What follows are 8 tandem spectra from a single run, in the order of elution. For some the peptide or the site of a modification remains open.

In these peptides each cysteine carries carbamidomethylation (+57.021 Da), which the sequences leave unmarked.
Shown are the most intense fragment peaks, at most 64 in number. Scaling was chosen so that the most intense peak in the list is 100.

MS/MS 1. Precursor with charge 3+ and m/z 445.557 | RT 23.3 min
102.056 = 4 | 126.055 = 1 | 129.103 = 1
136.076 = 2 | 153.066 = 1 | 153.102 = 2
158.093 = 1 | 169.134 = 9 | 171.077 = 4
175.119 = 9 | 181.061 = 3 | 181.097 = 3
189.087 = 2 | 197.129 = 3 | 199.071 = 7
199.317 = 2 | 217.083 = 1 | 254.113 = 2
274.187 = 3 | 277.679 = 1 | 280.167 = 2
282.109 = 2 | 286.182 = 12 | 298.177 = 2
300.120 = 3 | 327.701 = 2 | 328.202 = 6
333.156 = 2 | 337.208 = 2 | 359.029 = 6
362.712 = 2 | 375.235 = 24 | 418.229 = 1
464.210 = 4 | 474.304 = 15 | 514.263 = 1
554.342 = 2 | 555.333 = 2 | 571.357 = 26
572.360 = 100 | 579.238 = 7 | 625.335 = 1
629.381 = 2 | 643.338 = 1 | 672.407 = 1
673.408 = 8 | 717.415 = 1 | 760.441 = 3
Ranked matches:
* KALNESLDSSDR: 0.90
Fragment assignments: 175.119 y(1), 579.238 y(5), 464.210 y(4), 102.056 immonium E, 643.338 b(6), 158.093 y(1)-NH3, 625.335 b(6)-H2O, 514.263 b(10)-H2O²⁺
Likely co-fragmented peptide: ESTPVTVR (2+), giving 217.083 b(2), 274.187 y(2), 375.235 y(3), 474.304 y(4), 571.357 y(5), 672.407 y(6)

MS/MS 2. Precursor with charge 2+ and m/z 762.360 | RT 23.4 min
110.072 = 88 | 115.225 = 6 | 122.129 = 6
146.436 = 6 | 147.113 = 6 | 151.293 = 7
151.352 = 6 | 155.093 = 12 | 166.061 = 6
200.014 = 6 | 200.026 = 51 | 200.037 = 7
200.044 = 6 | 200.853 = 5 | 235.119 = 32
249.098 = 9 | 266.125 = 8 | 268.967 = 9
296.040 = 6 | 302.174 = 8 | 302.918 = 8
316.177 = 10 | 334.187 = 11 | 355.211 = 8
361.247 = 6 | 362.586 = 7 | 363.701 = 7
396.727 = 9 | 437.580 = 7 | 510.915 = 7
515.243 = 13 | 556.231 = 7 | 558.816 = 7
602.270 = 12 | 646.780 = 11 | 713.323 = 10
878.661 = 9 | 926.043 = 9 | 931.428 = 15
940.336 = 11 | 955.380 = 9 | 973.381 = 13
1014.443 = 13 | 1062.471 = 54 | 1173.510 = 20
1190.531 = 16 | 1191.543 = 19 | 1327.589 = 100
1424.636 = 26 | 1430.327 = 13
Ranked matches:
* VPHQMSELSCHAK: 0.99
Fragment assignments: 1327.589 y(11), 110.072 immonium H, 1062.471 y(9), 235.119 int(PH), 1424.636 y(12), 1173.510 y(10)-NH3, 1191.543 y(10)+i, 1190.531 y(10), 931.428 y(8), 515.243 y(4), 602.270 y(5), 334.187 b(3), 316.177 b(3)-H2O, 266.125 int(HQ), 355.211 y(3), 147.113 y(1)

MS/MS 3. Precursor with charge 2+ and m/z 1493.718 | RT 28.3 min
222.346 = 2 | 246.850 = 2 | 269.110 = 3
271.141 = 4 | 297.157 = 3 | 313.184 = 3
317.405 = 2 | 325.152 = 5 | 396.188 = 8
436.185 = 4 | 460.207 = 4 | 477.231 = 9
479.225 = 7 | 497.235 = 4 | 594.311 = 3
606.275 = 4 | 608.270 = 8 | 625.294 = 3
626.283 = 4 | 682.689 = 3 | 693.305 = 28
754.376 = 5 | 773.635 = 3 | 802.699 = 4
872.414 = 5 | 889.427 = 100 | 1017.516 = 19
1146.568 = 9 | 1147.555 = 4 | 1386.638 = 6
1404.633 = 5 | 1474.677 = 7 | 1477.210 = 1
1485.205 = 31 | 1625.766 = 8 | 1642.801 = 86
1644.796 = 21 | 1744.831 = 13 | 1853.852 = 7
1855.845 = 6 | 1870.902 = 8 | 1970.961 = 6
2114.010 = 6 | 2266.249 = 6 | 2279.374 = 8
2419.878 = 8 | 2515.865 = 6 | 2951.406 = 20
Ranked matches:
* QAAAATEQTGSVQTPAAQEEKPVSENSEK: 0.90
Fragment assignments: 889.427 y(8), 1642.801 y(15), 1485.205 prec-NH3²⁺, 693.305 y(6), 1017.516 y(9), 1146.568 y(10), 477.231 y(4), 1625.766 y(15)-NH3, 396.188 b(5)-NH3, 1386.638 y(12)-NH3, 1970.961 y(18), 325.152 b(4)-NH3, 872.414 b(9), 606.275 y(5), 626.283 b(7)-NH3, 1147.555 b(23)²⁺, 497.235 b(6)-NH3, 460.207 y(4)-NH3, 271.141 b(3), 625.294 b(7)-H2O

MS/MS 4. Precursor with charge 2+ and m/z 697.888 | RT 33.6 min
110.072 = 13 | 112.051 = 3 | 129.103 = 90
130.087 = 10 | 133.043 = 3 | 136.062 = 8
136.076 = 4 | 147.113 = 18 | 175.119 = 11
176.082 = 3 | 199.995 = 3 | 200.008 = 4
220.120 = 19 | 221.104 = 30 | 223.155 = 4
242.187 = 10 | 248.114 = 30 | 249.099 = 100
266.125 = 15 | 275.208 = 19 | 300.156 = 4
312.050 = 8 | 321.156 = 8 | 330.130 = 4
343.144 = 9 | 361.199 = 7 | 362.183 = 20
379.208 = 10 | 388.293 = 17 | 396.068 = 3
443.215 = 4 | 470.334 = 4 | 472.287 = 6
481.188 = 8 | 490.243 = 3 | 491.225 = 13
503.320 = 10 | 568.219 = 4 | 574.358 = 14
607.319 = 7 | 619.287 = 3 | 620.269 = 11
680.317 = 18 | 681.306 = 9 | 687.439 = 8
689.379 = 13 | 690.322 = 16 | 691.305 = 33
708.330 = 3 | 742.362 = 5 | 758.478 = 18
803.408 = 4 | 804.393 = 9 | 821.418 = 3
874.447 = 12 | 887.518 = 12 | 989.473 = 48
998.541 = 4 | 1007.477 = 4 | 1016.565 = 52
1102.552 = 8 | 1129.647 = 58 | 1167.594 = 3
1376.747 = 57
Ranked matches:
* QHIEEAIADLKK: 0.99
Fragment assignments: 249.099 b(2)-NH3, 129.103 y(1)-H2O, 1129.647 y(10), 1016.565 y(9), 989.473 b(9)-H2O, 691.305 b(6)-NH3, 248.114 b(2)-H2O, 362.183 b(3)-NH3, 275.208 y(2), 147.113 y(1), 758.478 y(7), 388.293 y(3), 690.322 b(6)-H2O, 266.125 b(2), 574.358 y(5), 110.072 immonium H, 689.379 prec-NH3²⁺, 491.225 b(4)-NH3, 874.447 b(8)-H2O, 887.518 y(8), 620.269 b(5)-NH3, 379.208 b(3), 130.087 y(1)-NH3, 242.187 int(LK), 503.320 y(4), 804.393 b(7)-NH3, 1102.552 b(10)-H2O, 687.439 y(6), 361.199 b(3)-H2O, 443.215 int(IEEA), 803.408 b(7)-H2O, 330.130 int(EEA), 1007.477 b(9), 300.156 int(IAD), 708.330 b(6), 821.418 b(7), 490.243 b(4)-H2O, 619.287 b(5)-H2O

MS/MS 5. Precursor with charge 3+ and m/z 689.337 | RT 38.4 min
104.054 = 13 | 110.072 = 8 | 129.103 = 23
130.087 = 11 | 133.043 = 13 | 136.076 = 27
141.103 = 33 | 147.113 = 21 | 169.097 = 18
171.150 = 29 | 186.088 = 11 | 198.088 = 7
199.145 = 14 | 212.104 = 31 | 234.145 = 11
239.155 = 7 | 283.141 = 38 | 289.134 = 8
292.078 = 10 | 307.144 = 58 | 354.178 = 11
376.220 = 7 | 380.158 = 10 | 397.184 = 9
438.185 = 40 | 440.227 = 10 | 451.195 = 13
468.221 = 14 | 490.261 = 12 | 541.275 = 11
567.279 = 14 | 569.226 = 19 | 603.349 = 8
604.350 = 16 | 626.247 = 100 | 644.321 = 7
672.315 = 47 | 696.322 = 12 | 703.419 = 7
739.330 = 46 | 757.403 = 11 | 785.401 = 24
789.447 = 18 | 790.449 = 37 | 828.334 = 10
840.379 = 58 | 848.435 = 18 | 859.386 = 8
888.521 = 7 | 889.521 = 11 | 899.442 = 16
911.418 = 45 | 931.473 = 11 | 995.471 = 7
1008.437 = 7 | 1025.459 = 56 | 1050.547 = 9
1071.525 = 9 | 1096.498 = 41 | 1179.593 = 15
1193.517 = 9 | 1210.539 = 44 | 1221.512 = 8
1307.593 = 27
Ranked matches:
* ARPDTMINTAM[+15.9949]STGEVEVK: 0.90
Fragment assignments: 672.315 b(6), 911.418 y(17)-NH3²⁺, 212.104 b(4)-NH3²⁺, 785.401 b(7), 129.103 y(1)-H2O, 147.113 y(1), 848.435 y(8), 899.442 b(8), 104.054 immonium M, 931.473 y(9)-CH4SO, 757.403 a(7), 541.275 b(5), 130.087 y(1)-NH3, 440.227 b(4), 1071.525 b(10), 995.471 y(9), 644.321 a(6)
Likely co-fragmented peptide: APNANATIGMMCK (2+), giving 169.097 b(2), 283.141 b(3), 307.144 y(2), 354.178 b(4), 438.185 y(3), 468.221 b(5), 569.226 y(4), 626.247 y(5), 739.330 y(6), 840.379 y(7), 1025.459 y(9), 1096.498 y(10), 1210.539 y(11), 1307.593 y(12)

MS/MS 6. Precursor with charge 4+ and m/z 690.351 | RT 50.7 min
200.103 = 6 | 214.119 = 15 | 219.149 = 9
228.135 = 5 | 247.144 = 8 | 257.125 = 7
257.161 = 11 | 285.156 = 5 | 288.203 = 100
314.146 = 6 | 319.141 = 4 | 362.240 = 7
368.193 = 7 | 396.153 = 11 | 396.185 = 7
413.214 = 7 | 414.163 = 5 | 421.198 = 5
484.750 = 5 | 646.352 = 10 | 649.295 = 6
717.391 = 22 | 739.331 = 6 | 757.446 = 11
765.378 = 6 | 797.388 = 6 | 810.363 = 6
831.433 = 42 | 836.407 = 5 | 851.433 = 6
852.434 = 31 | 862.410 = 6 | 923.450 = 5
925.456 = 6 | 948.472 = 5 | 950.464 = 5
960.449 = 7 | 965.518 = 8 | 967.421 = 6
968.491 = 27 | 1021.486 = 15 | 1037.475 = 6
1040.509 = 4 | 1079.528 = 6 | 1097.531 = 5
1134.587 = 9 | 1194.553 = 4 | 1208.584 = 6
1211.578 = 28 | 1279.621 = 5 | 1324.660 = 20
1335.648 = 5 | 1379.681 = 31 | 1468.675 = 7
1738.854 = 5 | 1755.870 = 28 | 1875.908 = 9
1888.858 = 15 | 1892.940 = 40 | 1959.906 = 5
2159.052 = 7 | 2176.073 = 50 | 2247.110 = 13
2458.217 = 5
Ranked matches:
* VGGAQVAPWHGNFIINEHNATAADIR: 0.99
Fragment assignments: 288.203 y(2), 2176.073 y(19), 831.433 y(8), 1892.940 y(17), 1755.870 y(16), 1211.578 y(11), 968.491 y(9), 717.391 y(7), 1324.660 y(12), 214.119 b(3), 2247.110 y(20), 257.161 a(4), 646.352 y(6), 1875.908 y(17)-NH3, 2159.052 y(19)-NH3, 413.214 b(5), 257.125 int(GAQ), 396.185 b(5)-NH3, 200.103 int(AQ), 1079.528 y(10)-H2O, 739.331 int(PWHGNF), 314.146 int(GGAQ), 1097.531 y(10), 421.198 int(PWH), 285.156 b(4), 484.750 y(9)²⁺, 1738.854 y(16)-NH3, 228.135 int(QV), 1194.553 y(11)-NH3, 319.141 int(GNF)

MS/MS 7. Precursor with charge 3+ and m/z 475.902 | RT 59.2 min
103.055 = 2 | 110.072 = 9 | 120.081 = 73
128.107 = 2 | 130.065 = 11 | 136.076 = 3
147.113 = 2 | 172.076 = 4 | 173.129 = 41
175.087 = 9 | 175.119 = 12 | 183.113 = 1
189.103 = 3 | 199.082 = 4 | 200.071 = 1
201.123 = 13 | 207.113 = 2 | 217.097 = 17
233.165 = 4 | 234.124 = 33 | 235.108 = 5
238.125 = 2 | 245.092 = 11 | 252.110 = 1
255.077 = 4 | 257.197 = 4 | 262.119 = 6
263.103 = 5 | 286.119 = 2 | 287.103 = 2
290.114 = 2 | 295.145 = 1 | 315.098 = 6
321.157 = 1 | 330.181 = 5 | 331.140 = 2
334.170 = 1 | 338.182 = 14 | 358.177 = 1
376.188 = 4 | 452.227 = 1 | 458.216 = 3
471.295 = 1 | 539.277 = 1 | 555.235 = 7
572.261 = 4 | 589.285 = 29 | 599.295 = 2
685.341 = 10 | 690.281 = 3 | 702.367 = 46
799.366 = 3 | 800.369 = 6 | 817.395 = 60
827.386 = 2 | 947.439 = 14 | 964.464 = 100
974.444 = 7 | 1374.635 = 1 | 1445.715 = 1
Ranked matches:
* NFSIFDLNHYR: 0.99
Fragment assignments: 964.464 y(7), 120.081 immonium F, 817.395 y(6), 702.367 y(5), 173.129 int(SI-CO), 234.124 a(2), 589.285 y(4), 217.097 int(FS-H2O), 947.439 y(7)-NH3, 338.182 y(2), 201.123 int(SI), 175.119 y(1), 245.092 b(2)-NH3, 685.341 y(5)-NH3, 110.072 immonium H, 800.369 y(6)-NH3, 262.119 b(2), 263.103 int(FD), 235.108 int(FS), 572.261 y(4)-NH3, 376.188 int(IFD), 136.076 immonium Y, 458.216 y(3)-NH3, 238.125 y(3)²⁺, 331.140 b(3)-H2O, 207.113 int(FS-CO), 321.157 a(3), 252.110 int(NH), 295.145 y(4)²⁺, 539.277 y(8)²⁺, 183.113 int(SI-H2O)

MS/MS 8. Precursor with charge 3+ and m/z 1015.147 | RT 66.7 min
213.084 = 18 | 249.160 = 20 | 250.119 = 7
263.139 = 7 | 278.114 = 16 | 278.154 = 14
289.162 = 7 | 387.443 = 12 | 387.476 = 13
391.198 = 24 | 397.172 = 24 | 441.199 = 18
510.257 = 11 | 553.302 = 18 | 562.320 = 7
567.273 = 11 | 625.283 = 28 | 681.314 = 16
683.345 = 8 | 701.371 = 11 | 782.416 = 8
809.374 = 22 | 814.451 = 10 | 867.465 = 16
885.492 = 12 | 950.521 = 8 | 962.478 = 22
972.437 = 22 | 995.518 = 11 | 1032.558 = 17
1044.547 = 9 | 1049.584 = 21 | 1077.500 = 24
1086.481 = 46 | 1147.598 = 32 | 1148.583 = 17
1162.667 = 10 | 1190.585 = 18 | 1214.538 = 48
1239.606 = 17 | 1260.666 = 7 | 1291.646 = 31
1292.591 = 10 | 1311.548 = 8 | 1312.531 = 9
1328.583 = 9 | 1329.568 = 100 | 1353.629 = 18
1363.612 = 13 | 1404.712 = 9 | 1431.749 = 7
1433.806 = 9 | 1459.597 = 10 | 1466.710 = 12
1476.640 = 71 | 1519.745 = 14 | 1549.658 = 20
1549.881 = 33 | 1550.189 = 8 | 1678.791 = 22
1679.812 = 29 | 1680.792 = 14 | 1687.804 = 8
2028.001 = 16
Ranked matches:
* FVAETM[+15.9949]LSEMQNAGSGNIDFAIQNAGGVR: 0.50
* FVAETMLSEM[+15.9949]QNAGSGNIDFAIQNAGGVR: 0.40
Fragment assignments, assuming the first: 1147.598 y(11), 1032.558 y(10), 1363.612 y(26)²⁺, 885.492 y(9), 701.371 y(7), 814.451 y(8), 1431.749 y(14), 1260.666 y(12)

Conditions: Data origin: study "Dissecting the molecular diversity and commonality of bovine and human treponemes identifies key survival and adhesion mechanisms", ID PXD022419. Sample conditions: organism: Treponema phagedenis; material: cell pellet. Digestion of the proteins employed trypsin. Run on Q Exactive.